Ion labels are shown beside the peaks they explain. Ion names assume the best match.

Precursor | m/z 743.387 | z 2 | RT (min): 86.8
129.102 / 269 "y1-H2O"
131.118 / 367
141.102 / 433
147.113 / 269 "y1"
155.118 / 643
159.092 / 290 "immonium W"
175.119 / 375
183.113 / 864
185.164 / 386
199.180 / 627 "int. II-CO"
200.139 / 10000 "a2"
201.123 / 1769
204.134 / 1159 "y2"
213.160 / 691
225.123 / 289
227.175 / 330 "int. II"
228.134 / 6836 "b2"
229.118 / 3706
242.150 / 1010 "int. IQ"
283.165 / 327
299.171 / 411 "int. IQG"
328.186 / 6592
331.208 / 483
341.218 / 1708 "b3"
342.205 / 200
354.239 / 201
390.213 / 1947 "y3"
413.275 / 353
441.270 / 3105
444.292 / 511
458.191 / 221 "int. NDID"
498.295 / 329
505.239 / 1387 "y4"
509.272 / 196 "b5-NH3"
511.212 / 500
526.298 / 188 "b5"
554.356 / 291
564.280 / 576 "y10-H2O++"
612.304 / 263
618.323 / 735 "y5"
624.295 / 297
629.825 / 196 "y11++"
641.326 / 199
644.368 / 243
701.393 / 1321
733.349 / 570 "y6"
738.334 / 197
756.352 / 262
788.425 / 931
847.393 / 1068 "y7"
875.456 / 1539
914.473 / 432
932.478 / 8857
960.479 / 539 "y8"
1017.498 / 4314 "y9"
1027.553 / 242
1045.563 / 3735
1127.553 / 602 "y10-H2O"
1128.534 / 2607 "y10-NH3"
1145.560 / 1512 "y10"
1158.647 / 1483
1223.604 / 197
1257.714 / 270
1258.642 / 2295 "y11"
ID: NIIQGLNDIDWGK (almost certain, 99%)
Modified residues: none | Chemical formula: C66H104N18O21 | Monoisotopic mass: 1484.7623 Da | Explained intensity: 49% | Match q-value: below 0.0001
Further peaks fit a co-eluting peptide: DIVLIGSSGAELGVR (2+, m/z 743.42): y1 175.119, b2 229.118, b3 328.186, y3 331.208, b4 441.270, y4 444.292, b5 554.356, y6 644.368, y7 701.393, y8 788.425, y9 875.456, y10 932.478, y11 1045.563, y12 1158.647, y13 1257.714

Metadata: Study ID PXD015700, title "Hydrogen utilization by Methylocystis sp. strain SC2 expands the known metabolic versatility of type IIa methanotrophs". Organism: Methylocystis hydrogenophila. Conditions of this sample: strain: SC2; material: cells. Digested with trypsin. Recorded on Q Exactive.